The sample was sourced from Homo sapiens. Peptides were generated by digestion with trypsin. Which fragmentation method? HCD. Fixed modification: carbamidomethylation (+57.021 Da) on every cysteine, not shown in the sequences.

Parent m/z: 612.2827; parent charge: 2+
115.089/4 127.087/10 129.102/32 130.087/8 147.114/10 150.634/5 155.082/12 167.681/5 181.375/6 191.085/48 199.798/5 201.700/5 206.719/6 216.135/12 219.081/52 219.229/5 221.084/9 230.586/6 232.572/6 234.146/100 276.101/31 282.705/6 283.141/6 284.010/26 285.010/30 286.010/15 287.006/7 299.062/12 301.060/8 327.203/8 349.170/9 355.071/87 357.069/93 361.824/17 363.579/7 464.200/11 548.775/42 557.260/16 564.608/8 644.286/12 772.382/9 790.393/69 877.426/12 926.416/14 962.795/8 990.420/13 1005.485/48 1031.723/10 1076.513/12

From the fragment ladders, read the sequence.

The precursor's neutral mass is 1222.551 Da, given m/z 612.2827 and charge 2+.

y ladder from the C-terminus, baseline water + proton = 19.018:
y1 147.114: +128.096 = K
y2 234.146: +87.032 = S
y3 349.170: +115.024 = D
y4 464.200: +115.030 = D
y ion 790.393: +326.193 = an open gap
y ion 877.426: +87.033 = S
y ion 1005.485: +128.059 = a gap, perhaps Q, or A + G
y ion 1076.513: +71.028 = A
Step from the last y ion to MH+: 147.05 = M(+15.99)

In the b series, reading runs from the N-terminus and begins at a proton (1.007):
b2 219.081: +218.074 = a gap, perhaps A + M(+15.99), or M + S
b3 276.101: +57.020 = G
b ion 990.420: +714.319 = an open gap
End of the b ladder to MH+ - H2O: 215.13 = a gap, perhaps K + S

The complement of y 877.426 lies 71.04 from b 276.101: A

Reading, N- to C-terminus: M[+15.9949]AGAS[326.193]DDSK (unresolved stretches are given as masses).

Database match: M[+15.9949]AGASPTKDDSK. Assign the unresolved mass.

326.193: PTK, 326.195 by calculation
Peptide mass: 1222.550 Da (calculated).

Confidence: 0.99
Explained peaks:
129.102	y(1)-H2O
130.087	y(1)-NH3
147.114	y(1)
155.082	b(2)-CH4SO
191.085	a(2)
216.135	y(2)-H2O
219.081	b(2)
234.146	y(2)
276.101	b(3)
283.141	b(4)-CH4SO
327.203	int. PTK
349.170	y(3)
464.200	y(4)
557.260	int. PTKDD
644.286	int. PTKDDS
772.382	y(7)-H2O
790.393	y(7)
877.426	y(8)
926.416	b(10)-CH4SO
990.420	b(10)
1005.485	y(10)
1076.513	y(11)